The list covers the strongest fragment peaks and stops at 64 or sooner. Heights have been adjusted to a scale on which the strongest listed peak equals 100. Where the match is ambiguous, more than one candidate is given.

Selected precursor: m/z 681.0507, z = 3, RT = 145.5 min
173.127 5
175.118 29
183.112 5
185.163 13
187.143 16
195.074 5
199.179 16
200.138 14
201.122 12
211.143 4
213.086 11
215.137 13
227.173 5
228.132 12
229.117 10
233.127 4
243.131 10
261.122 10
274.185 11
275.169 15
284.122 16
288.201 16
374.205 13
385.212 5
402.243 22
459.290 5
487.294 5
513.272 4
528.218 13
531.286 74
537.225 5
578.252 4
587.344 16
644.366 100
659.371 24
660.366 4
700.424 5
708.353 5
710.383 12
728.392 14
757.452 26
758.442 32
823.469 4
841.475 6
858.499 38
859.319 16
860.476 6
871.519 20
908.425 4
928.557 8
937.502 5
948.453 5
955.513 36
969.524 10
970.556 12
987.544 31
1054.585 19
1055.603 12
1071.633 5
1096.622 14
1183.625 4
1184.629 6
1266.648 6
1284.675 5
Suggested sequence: unassigned

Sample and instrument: Digestion protease: trypsin. Instrument for these spectra: Q Exactive.